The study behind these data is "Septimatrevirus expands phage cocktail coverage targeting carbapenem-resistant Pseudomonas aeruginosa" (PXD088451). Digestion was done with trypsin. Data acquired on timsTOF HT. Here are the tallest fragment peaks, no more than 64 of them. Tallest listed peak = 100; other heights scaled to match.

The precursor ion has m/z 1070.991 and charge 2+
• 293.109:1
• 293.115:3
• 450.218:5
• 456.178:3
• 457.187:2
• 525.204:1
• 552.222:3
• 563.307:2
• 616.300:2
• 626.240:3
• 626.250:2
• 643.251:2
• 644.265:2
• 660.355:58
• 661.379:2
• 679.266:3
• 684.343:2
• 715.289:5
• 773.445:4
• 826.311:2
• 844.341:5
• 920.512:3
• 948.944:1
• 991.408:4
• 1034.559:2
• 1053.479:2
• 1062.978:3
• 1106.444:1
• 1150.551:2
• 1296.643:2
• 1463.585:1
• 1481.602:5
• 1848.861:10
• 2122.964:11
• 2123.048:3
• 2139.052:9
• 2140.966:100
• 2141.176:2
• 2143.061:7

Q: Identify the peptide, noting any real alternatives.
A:
  YEYSTAEFDDFIPLSESK	high

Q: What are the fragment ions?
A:
precursor 2140.966
y6 660.355
y16 1848.861
b12 1481.602
y4 450.218
b7 844.341
b6 715.289
y7 773.445
b8 991.408
b2 293.115
b3 456.178
y8 920.512
y10 1150.551
b5-H2O 626.250
b7-H2O 826.311
b5 644.265
y5 563.307
b4-H2O 525.204
b9 1106.444
b12-H2O 1463.585

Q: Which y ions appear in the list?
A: y4, y5, y6, y7, y8, y10 and y16.

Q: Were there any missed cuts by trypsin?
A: No missed cleavages.